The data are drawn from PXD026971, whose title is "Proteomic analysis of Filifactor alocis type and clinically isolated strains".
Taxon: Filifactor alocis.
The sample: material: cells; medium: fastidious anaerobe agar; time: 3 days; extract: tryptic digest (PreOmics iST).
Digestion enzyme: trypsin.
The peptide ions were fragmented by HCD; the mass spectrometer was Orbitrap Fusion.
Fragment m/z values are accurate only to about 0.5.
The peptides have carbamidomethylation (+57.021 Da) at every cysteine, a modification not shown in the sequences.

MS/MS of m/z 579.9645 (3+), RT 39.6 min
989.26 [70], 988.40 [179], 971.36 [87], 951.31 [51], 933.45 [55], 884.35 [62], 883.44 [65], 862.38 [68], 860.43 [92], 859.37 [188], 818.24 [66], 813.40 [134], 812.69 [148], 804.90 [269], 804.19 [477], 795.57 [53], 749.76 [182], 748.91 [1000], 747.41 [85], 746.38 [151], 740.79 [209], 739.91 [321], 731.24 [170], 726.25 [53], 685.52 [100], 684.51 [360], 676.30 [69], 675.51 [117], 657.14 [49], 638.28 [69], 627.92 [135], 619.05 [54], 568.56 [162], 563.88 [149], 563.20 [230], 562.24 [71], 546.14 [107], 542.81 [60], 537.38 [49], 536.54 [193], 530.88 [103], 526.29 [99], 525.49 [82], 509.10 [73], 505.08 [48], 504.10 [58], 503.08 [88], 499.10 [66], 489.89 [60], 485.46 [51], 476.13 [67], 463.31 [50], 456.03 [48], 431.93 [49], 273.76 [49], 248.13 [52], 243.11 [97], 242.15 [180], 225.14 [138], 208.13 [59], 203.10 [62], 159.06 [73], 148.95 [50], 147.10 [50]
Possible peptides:
1. LQELEHELAENERK (prob. 0.99)
Modified residues: none
Formula: C73H120N22O27
Monoisotopic mass: 1736.8693 Da
Explained intensity: 46%
Precursor neutral mass: 1736.872 Da
Order not shown by the fragments: A9-E10, N11-R13
Annotated peaks: 147.10 -> y1 +K | 546.14 -> y4 +NER | 273.76 -> y4^2+ | 746.38 -> y6 +AE | 859.37 -> y7 +L | 988.40 -> y8 +E | 563.20 -> y9^2+ +H | 627.92 -> y10^2+ +E | 684.51 -> y11^2+ +L | 748.91 -> y12^2+ +E | 812.69 -> y13^2+ +Q | 242.15 -> b2 +LQ | 739.91 -> y12-H2O^2+ | 225.14 -> b2-NH3 | 862.38 -> b7-NH3 | 675.51 -> y5 or y11-H2O^2+ | 747.41 -> y6 isotope | 860.43 -> y7 isotope | 989.26 -> y8 isotope